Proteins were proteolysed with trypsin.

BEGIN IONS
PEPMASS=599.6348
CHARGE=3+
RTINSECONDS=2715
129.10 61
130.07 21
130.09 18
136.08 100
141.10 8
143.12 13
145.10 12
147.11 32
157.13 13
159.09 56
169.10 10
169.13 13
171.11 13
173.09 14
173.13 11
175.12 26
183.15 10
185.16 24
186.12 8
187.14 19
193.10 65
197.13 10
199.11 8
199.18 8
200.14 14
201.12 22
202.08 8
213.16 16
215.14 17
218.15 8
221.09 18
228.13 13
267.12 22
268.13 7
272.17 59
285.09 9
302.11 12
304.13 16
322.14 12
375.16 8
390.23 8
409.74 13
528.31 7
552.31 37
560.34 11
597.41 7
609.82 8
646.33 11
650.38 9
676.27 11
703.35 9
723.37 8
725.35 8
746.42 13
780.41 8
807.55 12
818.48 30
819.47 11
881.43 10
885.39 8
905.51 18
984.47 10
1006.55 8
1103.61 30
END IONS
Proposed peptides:
#1 GYTAWDPTSPAFIKDK, probability 0.99
Modifications: none | Elemental formula: C84H121N19O25 | Theoretical neutral mass: 1795.8781 Da | Error: +2.5 ppm | Explained intensity: 56% | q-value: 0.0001 | Precursor neutral mass: 1795.883 Da | Residues the ladder does not order: G1-Y2, A4-W5, P10-A11, F12-I13, K14-D15
Peak identities: 129.10 (y1-H2O); 130.09 (y1-NH3); 136.08 (Imm-Y); 141.10 (int(PA-CO)); 145.10 (int(TA-CO)); 147.11 (y1); 159.09 (Imm-W); 169.10 (int(PA)); 171.11 (int(PT-CO)); 173.09 (int(TA)); 193.10 (a2); 199.11 (int(PT)); 221.09 (b2); 302.11 (int(WD)); 304.13 (b3-H2O); 322.14 (b3); 375.16 (b4-H2O); 390.23 (y3); 409.74 (y7^2); 552.31 (y10^2); 609.82 (y11^2); 650.38 (y5); 676.27 (b6-H2O); 818.48 (y7); 905.51 (y8); 1006.55 (y9); 1103.61 (y10)